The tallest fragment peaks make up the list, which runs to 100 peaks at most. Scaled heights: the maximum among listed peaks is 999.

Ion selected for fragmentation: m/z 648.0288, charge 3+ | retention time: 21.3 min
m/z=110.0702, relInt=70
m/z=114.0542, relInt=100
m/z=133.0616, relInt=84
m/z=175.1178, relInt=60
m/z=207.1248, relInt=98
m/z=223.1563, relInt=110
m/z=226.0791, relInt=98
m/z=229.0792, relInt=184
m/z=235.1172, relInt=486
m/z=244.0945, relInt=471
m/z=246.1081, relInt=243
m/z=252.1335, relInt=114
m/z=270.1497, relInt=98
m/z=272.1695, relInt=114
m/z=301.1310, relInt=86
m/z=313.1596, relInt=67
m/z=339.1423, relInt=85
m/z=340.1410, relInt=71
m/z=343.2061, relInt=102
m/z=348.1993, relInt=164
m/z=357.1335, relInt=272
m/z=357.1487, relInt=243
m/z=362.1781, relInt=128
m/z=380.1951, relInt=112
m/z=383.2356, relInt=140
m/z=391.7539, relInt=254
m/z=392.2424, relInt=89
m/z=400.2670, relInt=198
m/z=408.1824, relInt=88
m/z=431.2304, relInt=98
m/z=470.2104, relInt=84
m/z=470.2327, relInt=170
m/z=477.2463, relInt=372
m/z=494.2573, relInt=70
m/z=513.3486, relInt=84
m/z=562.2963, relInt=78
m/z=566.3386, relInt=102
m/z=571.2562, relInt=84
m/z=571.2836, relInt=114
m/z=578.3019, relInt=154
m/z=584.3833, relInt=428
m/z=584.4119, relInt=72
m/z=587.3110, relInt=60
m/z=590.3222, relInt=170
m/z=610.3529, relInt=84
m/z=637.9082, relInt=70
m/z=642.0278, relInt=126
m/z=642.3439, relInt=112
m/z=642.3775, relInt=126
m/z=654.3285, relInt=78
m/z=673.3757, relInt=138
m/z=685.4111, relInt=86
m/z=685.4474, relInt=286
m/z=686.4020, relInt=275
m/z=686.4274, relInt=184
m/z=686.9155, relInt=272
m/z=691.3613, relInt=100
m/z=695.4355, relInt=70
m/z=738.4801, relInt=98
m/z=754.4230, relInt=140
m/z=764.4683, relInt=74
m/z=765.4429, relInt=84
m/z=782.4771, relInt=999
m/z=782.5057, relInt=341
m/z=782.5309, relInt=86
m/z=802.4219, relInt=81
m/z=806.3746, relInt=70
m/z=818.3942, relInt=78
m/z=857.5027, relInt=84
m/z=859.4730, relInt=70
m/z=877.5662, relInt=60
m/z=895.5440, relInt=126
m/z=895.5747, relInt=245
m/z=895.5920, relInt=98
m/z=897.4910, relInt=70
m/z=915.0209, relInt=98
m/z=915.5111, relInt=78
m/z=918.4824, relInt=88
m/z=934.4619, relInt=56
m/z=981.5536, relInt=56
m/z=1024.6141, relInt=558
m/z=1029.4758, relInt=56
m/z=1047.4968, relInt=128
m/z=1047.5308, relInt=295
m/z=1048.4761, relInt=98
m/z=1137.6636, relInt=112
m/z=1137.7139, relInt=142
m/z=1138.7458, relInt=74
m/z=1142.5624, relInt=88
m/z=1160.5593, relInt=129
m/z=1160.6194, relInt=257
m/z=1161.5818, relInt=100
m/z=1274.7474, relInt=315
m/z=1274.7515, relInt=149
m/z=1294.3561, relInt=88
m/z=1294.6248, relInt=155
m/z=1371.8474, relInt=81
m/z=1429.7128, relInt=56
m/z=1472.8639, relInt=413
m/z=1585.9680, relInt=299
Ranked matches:
1. [Acetyl]-ADQLTPHLEIPTAIKPR | 99%
Modified residues: acetylation on the N-terminus
Monoisotopic mass: 1941.0684 Da
Error: -1.9 ppm
Share of listed intensity explained: 52%
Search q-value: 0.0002
Fragment matches: [(110.0702, "imm H"), (114.0542, "b1"), (175.1178, "y1"), (207.1248, "internal PH-CO"), (229.0792, "b2"), (235.1172, "internal PH"), (244.0945, "internal DQ"), (272.1695, "y2"), (357.1335, "b3"), (380.1951, "internal HLE"), (383.2356, "y3-NH3"), (391.7539, "y7²⁺"), (400.2670, "y3"), (470.2327, "b4"), (477.2463, "internal PHLE"), (513.3486, "y4"), (571.2836, "b5"), (584.3833, "y5"), (642.0278, "precursor-H2O³⁺"), (642.3439, "precursor-NH3³⁺"), (685.4474, "y6"), (686.4020, "y12²⁺"), (764.4683, "y7-H2O"), (782.4771, "y7"), (857.5027, "y15²⁺"), (877.5662, "y8-H2O"), (895.5747, "y8"), (915.0209, "y16²⁺"), (918.4824, "b8"), (1024.6141, "y9"), (1047.4968, "b9"), (1137.7139, "y10"), (1142.5624, "b10-H2O"), (1274.7515, "y11"), (1429.7128, "b13"), (1472.8639, "y13"), (1585.9680, "y14")]

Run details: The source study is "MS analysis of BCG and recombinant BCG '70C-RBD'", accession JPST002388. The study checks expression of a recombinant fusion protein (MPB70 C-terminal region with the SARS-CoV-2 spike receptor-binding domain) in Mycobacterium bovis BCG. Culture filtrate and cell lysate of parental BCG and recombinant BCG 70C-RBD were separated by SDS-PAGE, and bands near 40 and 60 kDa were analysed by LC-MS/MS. Conditions of this sample: organism: Mycobacterium bovis BCG; medium: Sauton medium; extract: SDS-PAGE gel band, in-gel trypsin digest. Digest: trypsin. The mass spectrometer used for acquisition was TripleTOF 5600.